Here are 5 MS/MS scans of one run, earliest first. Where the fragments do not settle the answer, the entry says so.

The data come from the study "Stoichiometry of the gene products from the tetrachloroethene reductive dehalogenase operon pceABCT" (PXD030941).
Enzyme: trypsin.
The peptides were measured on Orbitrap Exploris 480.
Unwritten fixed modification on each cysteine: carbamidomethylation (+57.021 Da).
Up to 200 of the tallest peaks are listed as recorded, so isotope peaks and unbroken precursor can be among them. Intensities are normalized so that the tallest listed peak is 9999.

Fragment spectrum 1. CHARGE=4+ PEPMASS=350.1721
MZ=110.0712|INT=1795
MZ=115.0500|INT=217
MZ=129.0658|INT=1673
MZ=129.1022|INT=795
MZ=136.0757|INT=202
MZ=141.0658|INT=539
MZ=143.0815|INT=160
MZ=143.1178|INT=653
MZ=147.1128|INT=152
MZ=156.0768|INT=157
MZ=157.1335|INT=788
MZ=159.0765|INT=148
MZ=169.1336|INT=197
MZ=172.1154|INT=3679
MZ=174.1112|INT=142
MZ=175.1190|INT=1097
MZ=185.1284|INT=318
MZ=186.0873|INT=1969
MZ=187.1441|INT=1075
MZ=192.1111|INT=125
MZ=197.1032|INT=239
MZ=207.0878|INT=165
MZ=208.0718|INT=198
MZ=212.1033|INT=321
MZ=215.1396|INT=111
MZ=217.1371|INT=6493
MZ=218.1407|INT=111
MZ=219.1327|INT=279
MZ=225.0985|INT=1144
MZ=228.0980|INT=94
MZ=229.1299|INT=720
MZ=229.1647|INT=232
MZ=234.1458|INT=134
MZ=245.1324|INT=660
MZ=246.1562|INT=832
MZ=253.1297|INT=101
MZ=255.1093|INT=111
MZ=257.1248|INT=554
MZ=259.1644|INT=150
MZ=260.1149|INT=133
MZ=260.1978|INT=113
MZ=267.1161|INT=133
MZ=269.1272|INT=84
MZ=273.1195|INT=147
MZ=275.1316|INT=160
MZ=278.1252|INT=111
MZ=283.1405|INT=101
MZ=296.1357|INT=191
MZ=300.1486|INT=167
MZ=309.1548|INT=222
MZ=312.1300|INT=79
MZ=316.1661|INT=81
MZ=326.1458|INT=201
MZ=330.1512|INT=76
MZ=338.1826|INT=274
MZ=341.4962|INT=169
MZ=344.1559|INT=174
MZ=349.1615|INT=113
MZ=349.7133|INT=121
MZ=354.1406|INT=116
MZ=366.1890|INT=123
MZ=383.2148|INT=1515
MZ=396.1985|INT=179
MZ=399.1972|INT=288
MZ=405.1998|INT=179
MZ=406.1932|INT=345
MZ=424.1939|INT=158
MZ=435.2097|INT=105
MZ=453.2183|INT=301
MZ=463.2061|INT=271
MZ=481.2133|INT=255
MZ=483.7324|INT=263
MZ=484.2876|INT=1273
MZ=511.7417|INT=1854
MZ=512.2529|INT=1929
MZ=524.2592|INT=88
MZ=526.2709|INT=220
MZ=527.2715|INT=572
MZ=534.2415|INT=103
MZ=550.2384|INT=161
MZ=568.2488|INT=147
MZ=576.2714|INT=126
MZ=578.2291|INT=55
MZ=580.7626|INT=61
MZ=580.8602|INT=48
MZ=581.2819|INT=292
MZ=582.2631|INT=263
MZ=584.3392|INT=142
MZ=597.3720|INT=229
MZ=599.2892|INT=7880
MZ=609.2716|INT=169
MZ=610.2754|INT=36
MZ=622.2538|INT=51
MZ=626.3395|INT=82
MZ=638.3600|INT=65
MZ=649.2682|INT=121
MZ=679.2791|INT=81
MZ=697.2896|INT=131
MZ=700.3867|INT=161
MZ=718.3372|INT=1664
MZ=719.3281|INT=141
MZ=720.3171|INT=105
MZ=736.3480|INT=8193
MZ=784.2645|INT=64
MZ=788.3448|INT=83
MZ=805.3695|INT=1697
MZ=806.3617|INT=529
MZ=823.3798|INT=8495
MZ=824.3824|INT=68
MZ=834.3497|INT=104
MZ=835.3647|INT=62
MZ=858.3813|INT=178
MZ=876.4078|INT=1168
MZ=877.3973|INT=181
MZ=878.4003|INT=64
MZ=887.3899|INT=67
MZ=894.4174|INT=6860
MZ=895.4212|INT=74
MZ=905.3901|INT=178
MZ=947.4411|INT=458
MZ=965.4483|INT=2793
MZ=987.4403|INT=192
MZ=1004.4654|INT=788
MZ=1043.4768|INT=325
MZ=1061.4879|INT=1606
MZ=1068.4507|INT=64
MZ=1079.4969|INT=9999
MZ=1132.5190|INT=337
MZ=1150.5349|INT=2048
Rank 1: MIAGGAASHSEHAR as its M+3 isotope
Reliability: 99%
Other contenders: none close
Assignments:
1079.4969 y11
823.3798 y7
736.3480 y6
599.2892 y5
894.4174 y8
217.1371 a2
965.4483 y9
1150.5349 y12
186.0873 int(AGG)
512.2529 y4
511.7417 y10 2+
110.0712 imm H
805.3695 y7-H2O
129.0658 int(AG)
718.3372 y6-H2O
1061.4879 y11-H2O
383.2148 y3
876.4078 y8-H2O
225.0985 int(SH)
175.1190 y1
246.1562 y2
1004.4654 y10-H2O
157.1335 int(IA-CO)
229.1299 y2-NH3
245.1324 b2
257.1248 int(AGGA)
141.0658 int(AS-H2O)
947.4411 y9-H2O
1132.5190 y12-H2O
185.1284 int(IA)
581.2819 y5-H2O
582.2631 y5-NH3
197.1032 int(SH-CO)
115.0500 int(GG)
296.1357 int(ASH)
877.3973 y8-NH3
341.4962 y10 3+
300.1486 y5 2+
207.0878 int(SH-H2O)
143.0815 int(AA)
275.1316 y7 3+
159.0765 int(AS)
719.3281 y6-NH3
192.1111 y3 2+
366.1890 y3-NH3
354.1406 int(HSE)
218.1407 a2 isotope
278.1252 int(ASH-H2O)
316.1661 b3
312.1300 int(SHS)
895.4212 y8 isotope
824.3824 y7 isotope
878.4003 y8-NH3 isotope

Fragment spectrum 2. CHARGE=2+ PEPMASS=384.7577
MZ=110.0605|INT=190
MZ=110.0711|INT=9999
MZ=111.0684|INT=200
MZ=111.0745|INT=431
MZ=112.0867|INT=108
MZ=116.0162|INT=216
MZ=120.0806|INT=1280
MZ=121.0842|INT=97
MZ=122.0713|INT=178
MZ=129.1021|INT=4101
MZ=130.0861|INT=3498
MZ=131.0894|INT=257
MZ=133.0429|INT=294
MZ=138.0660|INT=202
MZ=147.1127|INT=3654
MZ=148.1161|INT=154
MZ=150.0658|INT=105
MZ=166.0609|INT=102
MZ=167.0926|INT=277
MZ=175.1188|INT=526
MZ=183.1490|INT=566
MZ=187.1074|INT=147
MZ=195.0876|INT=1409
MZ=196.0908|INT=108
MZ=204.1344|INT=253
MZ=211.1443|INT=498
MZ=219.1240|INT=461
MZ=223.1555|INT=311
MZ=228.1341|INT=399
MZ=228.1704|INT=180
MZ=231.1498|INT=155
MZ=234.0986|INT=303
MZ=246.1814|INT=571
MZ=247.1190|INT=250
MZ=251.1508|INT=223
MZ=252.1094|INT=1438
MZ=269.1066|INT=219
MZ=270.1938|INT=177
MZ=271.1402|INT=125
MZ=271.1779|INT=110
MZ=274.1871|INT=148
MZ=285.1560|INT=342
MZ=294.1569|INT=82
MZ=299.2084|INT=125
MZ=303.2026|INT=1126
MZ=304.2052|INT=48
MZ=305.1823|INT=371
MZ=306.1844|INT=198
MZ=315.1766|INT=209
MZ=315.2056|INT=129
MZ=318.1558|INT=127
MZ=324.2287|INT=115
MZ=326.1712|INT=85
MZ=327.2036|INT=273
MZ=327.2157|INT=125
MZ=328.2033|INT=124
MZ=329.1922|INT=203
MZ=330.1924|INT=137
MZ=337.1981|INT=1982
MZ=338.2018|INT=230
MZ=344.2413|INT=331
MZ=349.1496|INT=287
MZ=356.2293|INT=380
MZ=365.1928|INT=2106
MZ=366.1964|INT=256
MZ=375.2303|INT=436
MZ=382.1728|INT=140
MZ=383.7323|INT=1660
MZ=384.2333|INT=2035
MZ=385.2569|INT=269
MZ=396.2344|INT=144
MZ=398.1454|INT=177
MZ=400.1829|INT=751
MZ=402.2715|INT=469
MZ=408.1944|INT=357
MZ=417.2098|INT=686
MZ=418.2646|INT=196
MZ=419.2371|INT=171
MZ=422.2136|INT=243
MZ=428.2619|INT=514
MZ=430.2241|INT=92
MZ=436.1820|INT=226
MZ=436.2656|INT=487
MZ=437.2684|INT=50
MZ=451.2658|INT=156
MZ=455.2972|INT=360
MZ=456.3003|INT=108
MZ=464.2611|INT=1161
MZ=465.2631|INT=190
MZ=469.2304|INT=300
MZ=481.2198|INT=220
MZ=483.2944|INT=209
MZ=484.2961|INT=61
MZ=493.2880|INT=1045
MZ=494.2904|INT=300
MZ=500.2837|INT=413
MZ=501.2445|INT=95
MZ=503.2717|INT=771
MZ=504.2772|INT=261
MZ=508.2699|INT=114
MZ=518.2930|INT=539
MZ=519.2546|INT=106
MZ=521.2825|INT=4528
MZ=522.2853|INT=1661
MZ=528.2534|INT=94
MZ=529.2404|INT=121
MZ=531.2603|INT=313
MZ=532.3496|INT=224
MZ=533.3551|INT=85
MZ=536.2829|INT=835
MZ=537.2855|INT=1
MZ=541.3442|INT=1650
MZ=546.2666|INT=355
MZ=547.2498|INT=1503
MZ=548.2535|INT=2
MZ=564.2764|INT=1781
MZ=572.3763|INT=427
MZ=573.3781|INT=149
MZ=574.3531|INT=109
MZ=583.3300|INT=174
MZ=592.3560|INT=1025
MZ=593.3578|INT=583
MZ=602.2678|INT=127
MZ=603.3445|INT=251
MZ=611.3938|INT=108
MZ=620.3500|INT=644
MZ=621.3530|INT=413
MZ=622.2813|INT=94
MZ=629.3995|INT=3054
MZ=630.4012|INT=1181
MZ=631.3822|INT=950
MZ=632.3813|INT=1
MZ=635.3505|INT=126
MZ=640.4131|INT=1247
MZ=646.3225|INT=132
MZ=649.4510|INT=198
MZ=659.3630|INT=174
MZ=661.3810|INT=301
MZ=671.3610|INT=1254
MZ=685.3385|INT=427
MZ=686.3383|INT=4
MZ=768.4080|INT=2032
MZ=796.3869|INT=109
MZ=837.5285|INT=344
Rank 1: KVIVGPR
Reliability: 80%
Other contenders: none close
Assignments:
541.3442 y5
640.4131 y6
175.1188 y1
428.2619 y4
211.1443 b2-NH3
329.1922 y3
228.1704 b2
324.2287 b3-NH3
271.1779 y5 2+
112.0867 imm R-NH3

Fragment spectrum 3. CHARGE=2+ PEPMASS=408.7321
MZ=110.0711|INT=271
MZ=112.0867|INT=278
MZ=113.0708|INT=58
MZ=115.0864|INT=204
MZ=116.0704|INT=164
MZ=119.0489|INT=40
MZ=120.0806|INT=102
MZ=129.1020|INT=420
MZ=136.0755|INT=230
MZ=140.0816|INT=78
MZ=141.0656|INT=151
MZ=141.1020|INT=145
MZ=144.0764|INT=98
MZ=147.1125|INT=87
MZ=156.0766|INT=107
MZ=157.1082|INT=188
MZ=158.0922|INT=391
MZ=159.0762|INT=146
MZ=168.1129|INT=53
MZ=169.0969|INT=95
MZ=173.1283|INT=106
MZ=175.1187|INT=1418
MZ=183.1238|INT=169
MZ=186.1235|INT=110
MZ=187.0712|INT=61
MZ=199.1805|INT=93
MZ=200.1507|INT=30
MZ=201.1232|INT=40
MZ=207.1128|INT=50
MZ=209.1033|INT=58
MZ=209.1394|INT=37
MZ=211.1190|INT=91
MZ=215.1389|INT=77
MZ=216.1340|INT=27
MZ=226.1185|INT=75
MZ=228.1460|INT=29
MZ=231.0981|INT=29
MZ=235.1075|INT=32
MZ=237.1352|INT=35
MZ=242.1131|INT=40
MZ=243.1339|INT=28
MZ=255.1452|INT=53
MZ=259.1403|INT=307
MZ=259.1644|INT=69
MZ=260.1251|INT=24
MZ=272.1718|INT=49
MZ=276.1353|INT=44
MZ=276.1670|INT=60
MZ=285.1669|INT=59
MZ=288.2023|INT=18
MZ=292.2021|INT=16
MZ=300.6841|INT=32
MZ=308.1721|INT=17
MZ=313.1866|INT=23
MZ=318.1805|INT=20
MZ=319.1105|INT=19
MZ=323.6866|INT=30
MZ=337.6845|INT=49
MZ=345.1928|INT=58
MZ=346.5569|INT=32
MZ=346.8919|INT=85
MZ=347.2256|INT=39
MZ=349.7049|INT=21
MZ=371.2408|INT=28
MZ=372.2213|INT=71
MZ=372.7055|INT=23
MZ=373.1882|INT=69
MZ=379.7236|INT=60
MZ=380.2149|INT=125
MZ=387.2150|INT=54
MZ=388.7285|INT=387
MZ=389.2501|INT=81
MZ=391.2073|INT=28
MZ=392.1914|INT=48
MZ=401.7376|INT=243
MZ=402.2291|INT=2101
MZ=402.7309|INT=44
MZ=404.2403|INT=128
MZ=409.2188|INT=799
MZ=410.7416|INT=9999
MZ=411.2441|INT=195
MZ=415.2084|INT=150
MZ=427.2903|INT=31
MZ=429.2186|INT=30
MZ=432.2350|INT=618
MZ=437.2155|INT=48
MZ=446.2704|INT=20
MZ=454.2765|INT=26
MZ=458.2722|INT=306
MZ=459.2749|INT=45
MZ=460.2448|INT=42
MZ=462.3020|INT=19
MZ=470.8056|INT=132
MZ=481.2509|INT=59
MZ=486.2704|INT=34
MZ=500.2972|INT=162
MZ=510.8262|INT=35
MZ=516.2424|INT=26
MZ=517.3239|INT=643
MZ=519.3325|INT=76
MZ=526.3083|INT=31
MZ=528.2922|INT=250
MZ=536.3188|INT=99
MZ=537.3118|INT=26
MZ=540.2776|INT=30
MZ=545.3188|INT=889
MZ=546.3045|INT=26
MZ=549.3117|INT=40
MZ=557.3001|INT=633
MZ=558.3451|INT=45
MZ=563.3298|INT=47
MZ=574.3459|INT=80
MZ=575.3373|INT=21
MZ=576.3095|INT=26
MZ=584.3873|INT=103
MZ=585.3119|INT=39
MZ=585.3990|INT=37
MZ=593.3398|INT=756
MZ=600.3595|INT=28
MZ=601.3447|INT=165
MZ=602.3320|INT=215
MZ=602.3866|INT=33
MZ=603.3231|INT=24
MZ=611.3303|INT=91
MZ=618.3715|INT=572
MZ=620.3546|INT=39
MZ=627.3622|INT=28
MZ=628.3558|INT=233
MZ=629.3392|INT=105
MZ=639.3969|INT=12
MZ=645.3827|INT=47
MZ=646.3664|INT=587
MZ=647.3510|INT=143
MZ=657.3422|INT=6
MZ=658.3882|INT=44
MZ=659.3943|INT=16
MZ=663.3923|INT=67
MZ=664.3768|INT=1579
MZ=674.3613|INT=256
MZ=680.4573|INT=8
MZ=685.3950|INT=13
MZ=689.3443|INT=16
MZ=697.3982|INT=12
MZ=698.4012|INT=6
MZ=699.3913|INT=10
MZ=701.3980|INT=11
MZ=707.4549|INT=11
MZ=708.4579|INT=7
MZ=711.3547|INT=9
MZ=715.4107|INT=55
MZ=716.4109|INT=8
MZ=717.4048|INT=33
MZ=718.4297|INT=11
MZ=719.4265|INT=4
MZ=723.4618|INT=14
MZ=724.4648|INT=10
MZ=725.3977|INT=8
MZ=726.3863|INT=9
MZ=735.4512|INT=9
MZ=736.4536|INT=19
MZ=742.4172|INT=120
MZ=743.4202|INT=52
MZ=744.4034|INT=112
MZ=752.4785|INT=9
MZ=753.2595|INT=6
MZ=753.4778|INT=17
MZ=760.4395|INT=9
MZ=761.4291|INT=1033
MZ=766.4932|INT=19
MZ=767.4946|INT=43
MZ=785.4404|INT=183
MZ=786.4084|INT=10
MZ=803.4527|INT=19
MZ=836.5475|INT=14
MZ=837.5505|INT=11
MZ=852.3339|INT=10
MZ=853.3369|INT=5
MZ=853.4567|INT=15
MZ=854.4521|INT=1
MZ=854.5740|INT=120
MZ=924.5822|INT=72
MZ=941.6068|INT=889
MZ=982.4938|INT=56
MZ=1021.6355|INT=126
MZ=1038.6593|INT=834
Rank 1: TGTVSVPR
Reliability: 50%
Other contenders: none close
Assignments:
175.1187 y1
158.0922 y1-NH3
458.2722 y4
112.0867 imm R-NH3
157.1082 y1-H2O
141.0656 b2-H2O
159.0762 b2
715.4107 y7
255.1452 y2-NH3
272.1718 y2
459.2749 y4 isotope
658.3882 y6
242.1131 b3-H2O
371.2408 y3
260.1251 b3
659.3943 y6 isotope
697.3982 y7-H2O
716.4109 y7 isotope
698.4012 y7-H2O isotope

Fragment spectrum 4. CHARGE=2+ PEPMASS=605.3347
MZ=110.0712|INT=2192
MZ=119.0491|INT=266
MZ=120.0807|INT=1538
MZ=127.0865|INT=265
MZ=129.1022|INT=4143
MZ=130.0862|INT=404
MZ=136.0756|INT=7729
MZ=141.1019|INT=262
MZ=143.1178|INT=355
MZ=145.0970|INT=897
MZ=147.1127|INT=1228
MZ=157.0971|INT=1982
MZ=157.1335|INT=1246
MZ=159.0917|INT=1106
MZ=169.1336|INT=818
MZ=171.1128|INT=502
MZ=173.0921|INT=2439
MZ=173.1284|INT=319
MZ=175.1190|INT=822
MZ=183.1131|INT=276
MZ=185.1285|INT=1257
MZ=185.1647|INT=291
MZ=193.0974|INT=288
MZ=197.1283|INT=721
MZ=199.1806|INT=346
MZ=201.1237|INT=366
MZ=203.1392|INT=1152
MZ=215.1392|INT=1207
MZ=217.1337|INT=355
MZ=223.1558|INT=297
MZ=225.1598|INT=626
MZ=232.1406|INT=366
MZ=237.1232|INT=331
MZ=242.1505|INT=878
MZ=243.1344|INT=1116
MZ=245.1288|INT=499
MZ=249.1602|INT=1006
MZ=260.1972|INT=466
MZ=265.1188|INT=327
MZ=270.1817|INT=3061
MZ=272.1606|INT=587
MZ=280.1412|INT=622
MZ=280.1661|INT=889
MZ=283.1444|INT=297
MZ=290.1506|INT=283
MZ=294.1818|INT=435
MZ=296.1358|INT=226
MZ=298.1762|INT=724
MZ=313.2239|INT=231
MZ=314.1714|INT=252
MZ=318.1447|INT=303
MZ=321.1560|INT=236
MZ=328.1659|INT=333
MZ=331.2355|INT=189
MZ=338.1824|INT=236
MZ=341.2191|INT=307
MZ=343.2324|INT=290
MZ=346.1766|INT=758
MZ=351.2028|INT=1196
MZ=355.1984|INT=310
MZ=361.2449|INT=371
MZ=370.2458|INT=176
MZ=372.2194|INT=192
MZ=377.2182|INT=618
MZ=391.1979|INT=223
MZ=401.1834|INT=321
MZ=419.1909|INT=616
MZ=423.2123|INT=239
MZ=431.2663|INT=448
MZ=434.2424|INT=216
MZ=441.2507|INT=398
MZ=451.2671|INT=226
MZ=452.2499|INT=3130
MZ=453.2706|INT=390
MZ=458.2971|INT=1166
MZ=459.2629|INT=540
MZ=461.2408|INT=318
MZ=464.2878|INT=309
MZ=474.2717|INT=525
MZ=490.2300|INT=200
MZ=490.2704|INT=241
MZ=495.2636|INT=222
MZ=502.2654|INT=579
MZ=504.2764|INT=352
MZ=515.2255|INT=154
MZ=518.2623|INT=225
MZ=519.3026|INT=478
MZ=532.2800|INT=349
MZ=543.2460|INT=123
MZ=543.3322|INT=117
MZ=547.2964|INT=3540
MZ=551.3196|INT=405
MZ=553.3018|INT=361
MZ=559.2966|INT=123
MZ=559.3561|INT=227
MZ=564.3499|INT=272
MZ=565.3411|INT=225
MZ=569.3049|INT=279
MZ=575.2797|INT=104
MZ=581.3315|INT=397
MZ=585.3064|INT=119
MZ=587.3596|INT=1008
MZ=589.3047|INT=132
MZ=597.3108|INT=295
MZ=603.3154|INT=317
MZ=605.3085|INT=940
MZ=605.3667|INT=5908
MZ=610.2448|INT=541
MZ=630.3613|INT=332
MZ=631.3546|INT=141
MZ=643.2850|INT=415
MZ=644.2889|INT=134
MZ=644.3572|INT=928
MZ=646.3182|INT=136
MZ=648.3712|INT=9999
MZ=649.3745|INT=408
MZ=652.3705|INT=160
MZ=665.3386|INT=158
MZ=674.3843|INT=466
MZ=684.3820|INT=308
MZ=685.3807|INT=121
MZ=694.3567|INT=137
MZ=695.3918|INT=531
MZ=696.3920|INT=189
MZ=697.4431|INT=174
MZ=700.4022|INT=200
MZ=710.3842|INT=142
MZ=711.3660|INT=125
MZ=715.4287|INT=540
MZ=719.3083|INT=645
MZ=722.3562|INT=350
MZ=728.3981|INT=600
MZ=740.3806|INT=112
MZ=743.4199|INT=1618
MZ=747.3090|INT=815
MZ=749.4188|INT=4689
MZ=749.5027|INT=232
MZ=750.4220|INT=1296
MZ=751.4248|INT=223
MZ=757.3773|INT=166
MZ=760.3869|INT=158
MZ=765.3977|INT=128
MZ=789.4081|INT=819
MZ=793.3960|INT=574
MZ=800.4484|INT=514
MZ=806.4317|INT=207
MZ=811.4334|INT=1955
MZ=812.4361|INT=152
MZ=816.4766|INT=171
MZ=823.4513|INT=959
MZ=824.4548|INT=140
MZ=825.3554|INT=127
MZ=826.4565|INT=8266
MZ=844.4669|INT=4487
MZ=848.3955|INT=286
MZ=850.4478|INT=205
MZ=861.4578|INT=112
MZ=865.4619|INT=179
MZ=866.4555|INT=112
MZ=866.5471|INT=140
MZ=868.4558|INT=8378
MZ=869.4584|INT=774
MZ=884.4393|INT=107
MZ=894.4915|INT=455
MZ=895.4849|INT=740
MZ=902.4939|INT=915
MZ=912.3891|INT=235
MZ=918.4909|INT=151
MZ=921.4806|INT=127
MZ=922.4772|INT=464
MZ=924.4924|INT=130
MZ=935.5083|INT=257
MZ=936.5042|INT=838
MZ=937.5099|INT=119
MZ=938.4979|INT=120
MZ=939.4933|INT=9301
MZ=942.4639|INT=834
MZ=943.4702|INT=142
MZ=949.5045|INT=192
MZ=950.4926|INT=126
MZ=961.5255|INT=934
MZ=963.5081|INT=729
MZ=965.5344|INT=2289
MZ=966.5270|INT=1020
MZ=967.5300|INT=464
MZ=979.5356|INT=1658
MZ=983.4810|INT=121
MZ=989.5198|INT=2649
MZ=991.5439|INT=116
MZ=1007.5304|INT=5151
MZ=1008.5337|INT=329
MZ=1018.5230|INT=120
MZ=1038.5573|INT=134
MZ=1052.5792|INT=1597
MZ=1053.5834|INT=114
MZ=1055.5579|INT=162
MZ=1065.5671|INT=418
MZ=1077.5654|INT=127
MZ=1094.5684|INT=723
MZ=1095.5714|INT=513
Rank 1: IEAAQMLIYR as its M+2 isotope
Reliability: 45%
Other contenders: none close
Assignments:
136.0756 imm Y
965.5344 y8
215.1392 a2
243.1344 b2
823.4513 y6
175.1190 y1
1094.5684 y9
695.3918 y5
1095.5714 y9 isotope
894.4915 y7
564.3499 y4
314.1714 b3
338.1824 y2
321.1560 y2-NH3
451.2671 y3
434.2424 y3-NH3
806.4317 y6-NH3
696.3920 y5 isotope
824.4548 y6 isotope

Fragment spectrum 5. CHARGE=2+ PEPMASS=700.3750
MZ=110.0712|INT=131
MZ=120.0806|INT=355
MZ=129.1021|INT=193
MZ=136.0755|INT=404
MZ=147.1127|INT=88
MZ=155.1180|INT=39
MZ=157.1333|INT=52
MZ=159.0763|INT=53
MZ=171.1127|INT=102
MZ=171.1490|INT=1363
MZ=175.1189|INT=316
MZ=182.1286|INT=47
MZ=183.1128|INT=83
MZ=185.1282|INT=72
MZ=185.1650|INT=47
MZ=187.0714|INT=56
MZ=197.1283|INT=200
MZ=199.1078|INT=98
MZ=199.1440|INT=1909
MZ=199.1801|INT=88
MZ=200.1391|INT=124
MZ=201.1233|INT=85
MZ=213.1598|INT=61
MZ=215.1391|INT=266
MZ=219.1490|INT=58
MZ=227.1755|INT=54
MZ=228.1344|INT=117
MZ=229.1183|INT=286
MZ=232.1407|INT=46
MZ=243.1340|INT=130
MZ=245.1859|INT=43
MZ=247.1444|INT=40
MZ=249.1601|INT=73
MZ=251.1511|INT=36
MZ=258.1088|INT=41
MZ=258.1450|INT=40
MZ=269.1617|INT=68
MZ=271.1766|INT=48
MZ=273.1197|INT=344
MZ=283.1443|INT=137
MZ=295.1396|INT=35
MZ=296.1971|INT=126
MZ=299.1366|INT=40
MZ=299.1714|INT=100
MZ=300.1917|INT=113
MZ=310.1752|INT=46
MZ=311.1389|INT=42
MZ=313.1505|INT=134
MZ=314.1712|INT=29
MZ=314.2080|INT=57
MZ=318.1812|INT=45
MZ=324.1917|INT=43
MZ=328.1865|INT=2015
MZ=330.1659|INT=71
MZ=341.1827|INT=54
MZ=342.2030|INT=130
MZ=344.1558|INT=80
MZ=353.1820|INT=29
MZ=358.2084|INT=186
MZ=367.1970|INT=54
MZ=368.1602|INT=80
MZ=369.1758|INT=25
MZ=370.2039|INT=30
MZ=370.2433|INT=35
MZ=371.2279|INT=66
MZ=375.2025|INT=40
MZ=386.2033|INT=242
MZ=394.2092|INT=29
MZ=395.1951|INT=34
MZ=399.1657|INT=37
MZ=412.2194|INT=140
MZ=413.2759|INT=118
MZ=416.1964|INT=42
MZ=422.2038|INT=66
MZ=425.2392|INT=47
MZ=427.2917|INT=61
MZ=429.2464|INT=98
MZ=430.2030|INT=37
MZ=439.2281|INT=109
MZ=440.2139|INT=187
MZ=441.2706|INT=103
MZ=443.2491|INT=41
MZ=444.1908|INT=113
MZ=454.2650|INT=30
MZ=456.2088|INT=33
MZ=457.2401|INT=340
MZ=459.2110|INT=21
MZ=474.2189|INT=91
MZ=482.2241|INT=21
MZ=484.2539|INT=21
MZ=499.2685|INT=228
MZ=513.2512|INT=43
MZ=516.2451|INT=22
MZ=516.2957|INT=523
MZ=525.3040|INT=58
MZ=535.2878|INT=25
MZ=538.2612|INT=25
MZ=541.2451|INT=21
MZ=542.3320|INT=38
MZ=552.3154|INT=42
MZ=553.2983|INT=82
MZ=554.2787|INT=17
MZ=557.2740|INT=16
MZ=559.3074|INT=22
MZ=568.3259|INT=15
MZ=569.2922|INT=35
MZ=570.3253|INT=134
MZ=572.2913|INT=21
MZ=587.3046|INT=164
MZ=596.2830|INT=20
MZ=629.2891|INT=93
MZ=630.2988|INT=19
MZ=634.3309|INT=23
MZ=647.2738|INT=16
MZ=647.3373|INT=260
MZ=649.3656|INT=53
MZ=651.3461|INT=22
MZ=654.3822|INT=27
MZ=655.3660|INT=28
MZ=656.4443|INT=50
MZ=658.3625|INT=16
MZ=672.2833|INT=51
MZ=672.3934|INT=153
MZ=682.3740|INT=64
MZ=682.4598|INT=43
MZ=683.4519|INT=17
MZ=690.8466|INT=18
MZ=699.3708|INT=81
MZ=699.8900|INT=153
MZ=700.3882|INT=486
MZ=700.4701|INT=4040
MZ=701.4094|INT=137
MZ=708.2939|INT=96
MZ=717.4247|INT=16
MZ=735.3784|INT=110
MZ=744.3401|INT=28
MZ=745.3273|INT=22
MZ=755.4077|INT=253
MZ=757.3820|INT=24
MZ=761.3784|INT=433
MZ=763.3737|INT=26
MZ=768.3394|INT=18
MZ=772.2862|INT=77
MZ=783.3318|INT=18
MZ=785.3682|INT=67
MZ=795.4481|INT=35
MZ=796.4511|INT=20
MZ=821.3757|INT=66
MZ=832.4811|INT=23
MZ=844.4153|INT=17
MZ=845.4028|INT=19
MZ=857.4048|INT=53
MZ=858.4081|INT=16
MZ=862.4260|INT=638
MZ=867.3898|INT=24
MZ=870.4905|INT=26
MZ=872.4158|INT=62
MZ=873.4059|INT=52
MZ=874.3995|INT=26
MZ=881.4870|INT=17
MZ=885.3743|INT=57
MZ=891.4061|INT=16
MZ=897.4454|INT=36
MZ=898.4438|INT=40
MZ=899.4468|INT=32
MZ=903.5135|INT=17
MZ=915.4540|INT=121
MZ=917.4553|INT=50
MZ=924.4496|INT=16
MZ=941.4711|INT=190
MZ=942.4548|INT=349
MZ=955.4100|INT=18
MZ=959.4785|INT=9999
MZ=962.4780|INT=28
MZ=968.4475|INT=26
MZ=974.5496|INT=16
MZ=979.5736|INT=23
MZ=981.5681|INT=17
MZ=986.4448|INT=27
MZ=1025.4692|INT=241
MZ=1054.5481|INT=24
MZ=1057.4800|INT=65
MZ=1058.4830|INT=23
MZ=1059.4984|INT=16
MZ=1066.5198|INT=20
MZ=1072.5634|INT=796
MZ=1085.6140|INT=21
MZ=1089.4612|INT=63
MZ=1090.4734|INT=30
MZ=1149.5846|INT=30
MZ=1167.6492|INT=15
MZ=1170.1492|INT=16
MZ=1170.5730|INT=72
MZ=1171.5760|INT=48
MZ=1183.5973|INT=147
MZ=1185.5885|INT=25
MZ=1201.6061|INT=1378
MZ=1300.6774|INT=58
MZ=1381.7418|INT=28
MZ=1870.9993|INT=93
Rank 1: VVEIPTNMPMIR
Reliability: 99%
Other contenders: none close
Assignments:
959.4785 y8
328.1865 b3
199.1440 b2
1201.6061 y10
171.1490 a2
1072.5634 y9
862.4260 y7
516.2957 y4
761.3784 y6
942.4548 y8-NH3
175.1189 y1
229.1183 int(VE)
215.1391 int(EI-CO)
647.3373 y5
499.2685 y4-NH3
941.4711 y8-H2O
1183.5973 y10-H2O
313.1505 int(PTN)
342.2030 int(VEI)
243.1340 int(EI)
413.2759 a4
444.1908 int(PTNM)
300.1917 a3
441.2706 b4
171.1127 int(PT-CO)
199.1078 int(PT)
201.1233 int(VE-CO)
1300.6774 y11
672.2833 int(PTNMPM)
271.1766 y2-NH3
310.1752 b3-H2O
324.1917 int(VEI-H2O)
295.1396 int(PTN-H2O)
1054.5481 y9-H2O
541.2451 int(PTNMP)
845.4028 y7-NH3
844.4153 y7-H2O